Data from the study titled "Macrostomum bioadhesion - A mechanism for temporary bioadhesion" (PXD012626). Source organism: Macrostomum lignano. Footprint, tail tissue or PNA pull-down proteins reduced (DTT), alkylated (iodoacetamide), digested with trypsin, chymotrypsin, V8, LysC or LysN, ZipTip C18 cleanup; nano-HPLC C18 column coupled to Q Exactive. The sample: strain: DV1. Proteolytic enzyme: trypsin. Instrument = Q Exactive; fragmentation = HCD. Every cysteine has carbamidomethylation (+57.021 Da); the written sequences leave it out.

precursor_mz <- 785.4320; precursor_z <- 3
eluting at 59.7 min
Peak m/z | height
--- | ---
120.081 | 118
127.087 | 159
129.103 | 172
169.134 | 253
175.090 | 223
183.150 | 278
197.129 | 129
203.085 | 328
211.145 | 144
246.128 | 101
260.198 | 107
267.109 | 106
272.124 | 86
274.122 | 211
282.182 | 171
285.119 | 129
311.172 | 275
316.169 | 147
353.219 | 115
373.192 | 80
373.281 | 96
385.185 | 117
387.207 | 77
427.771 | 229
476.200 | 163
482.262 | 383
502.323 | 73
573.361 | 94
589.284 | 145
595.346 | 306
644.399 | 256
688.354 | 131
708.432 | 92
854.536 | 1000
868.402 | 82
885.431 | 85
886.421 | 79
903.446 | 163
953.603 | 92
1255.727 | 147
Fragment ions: 260.198 is y2 +LK; 373.281 is y3 +I; 502.323 is y4 +E; 573.361 is y5 +A; 644.399 is y6 +A; 854.536 is y8 +PI; 427.771 is y8 2+; 953.603 is y9 +V; 1255.727 is y12 +NST; 203.085 is b2 +AM; 316.169 is b3 +I; 476.200 is b4 +C; 589.284 is b5 +I; 688.354 is b6 +V; 903.446 is b8 +TN; 129.103 is y1-H2O; 885.431 is b8-H2O; 886.421 is b8-NH3; 175.090 is a2; 169.134 is internal-PV-CO; 183.150 is internal-PI-CO; 197.129 is internal-PV; 211.145 is internal-PI; 246.128 is internal-IC-CO; 272.124 is internal-AAE; 274.122 is internal-IC; 282.182 is internal-PIA; 311.172 is internal-NPV; 353.219 is internal-PIAA; 373.192 is internal-CIV; 387.207 is internal-ICI; 482.262 is internal-PIAAE; 595.346 is internal-PIAAEI
Possible peptides:
* AMICIVTNPVNSTVPIAAEILK, 0.99
Calculated mass: 2353.2749 Da; Error: -0.3 ppm; Share of listed intensity explained: 89%; Bonds covered: 14 of 21; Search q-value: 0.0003; Neutral mass: 2353.274 Da; Residues whose order the peaks leave open: A1-M2, T7-N8, P9-V10, N11-T13, P15-I16, L21-K22